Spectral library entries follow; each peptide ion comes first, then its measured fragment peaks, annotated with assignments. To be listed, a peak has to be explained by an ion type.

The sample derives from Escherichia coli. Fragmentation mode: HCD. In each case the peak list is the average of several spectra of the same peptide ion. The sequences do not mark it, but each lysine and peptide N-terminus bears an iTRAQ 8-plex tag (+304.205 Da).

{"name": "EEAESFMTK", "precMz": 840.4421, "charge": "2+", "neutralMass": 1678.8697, "peaks": [[104.054, 12, "imm(M)"], [305.211, 45, "intact tag"], [406.259, 14, "a1"], [434.255, 100, "b1"], [451.318, 60, "y1"], [535.304, 19, "a2"], [552.367, 27, "y2"], [563.300, 59, "b2"], [606.342, 10, "a3"], [634.335, 41, "b3"], [683.409, 20, "y3"], [735.385, 12, "a4"], [763.380, 49, "b4"], [830.477, 10, "y4"], [832.404, 24, "b5-H2O"], [850.412, 35, "b5"], [917.511, 16, "y5"], [969.485, 14, "a6"], [979.469, 21, "b6-H2O"], [997.484, 28, "b6"], [1117.586, 11, "y7"], [1128.524, 21, "b7"], [1229.580, 11, "b8"], [1246.630, 16, "y8"], [1247.616, 15, "y8 M+1"]]}
How sure: very high, 99%